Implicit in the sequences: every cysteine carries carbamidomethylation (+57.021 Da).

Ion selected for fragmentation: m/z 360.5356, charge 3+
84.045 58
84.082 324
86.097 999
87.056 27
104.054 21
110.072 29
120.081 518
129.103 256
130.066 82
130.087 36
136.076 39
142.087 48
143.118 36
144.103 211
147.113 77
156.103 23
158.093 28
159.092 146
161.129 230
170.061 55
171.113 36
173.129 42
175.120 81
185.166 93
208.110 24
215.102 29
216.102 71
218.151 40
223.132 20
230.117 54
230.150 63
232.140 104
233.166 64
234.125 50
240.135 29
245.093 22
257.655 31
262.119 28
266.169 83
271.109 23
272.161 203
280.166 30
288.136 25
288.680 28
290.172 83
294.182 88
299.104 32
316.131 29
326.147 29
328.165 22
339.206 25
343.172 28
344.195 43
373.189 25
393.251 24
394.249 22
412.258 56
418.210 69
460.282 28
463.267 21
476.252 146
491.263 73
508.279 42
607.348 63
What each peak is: 147.113 y1, 290.172 y2, 476.252 y3, 230.150 b2, 344.195 b3, 491.263 b4, 129.103 y1-18, 130.087 y1-17, 272.161 y2-18, 230.117 y3-17^2, 463.267 a4, 234.125 int. NF-28, 262.119 int. NF, 84.082 K-17 immonium, 86.097 L/I immonium, 87.056 N immonium, 120.081 F immonium, 159.092 W immonium
Top hit: TKNFLWE(me)K
Match confidence: 80%
Lower-ranked matches: TKNFLWEK(me) (confidence 10%)

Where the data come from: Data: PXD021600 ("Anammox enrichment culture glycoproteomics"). Organisms in this study: Candidatus Kuenenia stuttgartensis and Candidatus Brocadia sapporoensis. The study characterises the surface-layer protein glycosylation of anammox bacteria, mainly Ca. Kuenenia stuttgartiensis, using a new untargeted glycoproteomics approach that bins glycan masses from high-resolution shotgun proteomics data. Enrichment culture biomass and a gel-isolated putative surface-layer protein of Ca. Brocadia sapporoensis were analysed. Conditions of this sample: material: enrichment culture biomass. Digestion was done with trypsin. The peptide ions were fragmented by HCD; the mass spectrometer was Q Exactive.